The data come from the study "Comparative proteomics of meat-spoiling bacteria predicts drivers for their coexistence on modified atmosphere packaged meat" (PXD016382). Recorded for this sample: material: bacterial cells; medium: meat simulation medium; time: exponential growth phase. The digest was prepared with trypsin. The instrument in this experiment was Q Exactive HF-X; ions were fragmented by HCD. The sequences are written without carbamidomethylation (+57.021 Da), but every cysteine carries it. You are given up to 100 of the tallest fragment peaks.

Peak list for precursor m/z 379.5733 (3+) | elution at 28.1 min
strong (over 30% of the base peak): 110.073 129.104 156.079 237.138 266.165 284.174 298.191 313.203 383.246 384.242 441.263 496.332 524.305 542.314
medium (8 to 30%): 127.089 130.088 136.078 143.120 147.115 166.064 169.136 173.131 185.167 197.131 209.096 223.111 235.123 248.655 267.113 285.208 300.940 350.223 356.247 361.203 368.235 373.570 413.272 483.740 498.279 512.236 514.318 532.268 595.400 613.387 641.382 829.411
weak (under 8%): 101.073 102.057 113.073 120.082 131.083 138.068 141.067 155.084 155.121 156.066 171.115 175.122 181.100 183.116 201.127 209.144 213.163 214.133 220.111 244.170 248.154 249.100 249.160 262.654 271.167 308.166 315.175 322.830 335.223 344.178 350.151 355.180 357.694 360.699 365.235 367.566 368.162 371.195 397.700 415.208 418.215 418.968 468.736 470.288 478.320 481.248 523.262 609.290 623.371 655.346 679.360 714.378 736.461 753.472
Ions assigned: 147.115 is y1 +K, 284.174 is y2 +H, 383.246 is y3 +V, 496.332 is y4 +L, 595.400 is y5 +V, 753.472 is y7 +GT, 214.133 is b2 +RG, 313.203 is b3 +V, 384.242 is b4 +A, 441.263 is b5 +G, 542.314 is b6 +T, 641.382 is b7 +V, 129.104 is y1-H2O, 130.088 is y1-NH3, 266.165 is y2-H2O, 365.235 is y3-H2O, 478.320 is y4-H2O, 368.235 is y7-H2O++, 524.305 is b6-H2O, 262.654 is b6-H2O++, 623.371 is b7-H2O, 736.461 is b8-H2O, 285.208 is a3, 356.247 is a4, 514.318 is a6, 613.387 is a7, 373.570 is precursor-H2O+++, 143.120 is VA-CO internal, 171.115 is VA internal, 173.131 is TV-CO internal, 183.116 is TV-H2O internal, 185.167 is VL-CO internal, 201.127 is TV internal, 209.144 is VH-CO internal, 213.163 is VL internal, 237.138 is VH internal, 350.223 is LVH internal, 110.073 is immonium H
Rank 1: RGVAGTVLVHK
Confidence: secure, 99%
Close rivals: none
PTMs: none | Formula: C50H89N17O13 | Mass error: +13.6 ppm | Bonds covered: 9 of 10 | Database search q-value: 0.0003 | Measured neutral mass: 1135.698 Da